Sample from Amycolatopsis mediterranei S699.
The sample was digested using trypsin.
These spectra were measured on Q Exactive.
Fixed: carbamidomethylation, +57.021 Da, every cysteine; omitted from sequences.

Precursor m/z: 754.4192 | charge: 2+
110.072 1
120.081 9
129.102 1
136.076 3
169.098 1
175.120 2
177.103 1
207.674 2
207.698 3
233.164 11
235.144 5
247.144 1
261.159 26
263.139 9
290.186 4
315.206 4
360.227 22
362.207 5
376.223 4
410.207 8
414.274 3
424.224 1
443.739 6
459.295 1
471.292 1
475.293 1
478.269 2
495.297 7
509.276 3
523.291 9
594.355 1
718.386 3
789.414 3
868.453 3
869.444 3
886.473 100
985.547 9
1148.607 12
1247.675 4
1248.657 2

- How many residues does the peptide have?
  Number of residues: 15.

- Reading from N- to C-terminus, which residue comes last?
  R, arginine.

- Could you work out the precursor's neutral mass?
  The calculation (m/z − 1.00728) × 2 returns 1506.824 Da.

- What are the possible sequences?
  FLVYVPAGGATGISR
ID confidence: firm
Other possibilities: none found

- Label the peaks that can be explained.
  120.081 -> Imm-F; 136.076 -> Imm-Y; 169.098 -> internal-PA; 175.120 -> y1+; 233.164 -> a2+; 235.144 -> internal-VY-CO; 261.159 -> b2+; 263.139 -> internal-VY; 360.227 -> b3+; 362.207 -> internal-VYV; 376.223 -> internal-LVY; 443.739 -> y10++; 475.293 -> internal-LVYV; 495.297 -> a4+; 523.291 -> b4+; 718.386 -> y8+; 789.414 -> y9+; 868.453 -> y10-H2O+; 869.444 -> y10-NH3+; 886.473 -> y10+; 985.547 -> y11+; 1148.607 -> y12+; 1247.675 -> y13+

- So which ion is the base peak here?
  The m/z 886.473 peak is y10+, meaning the last 10 residues (PAGGATGISR), charge 1+.

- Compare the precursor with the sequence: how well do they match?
  That is an error of +2.9 ppm, since the calculated m/z is 754.4170.

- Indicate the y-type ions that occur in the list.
  y1, y8, y9, y10, y11, y12 and y13.

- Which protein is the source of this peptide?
  Ribonuclease E (RAM_34405, A0A9R0UBS5), residues 478 to 492.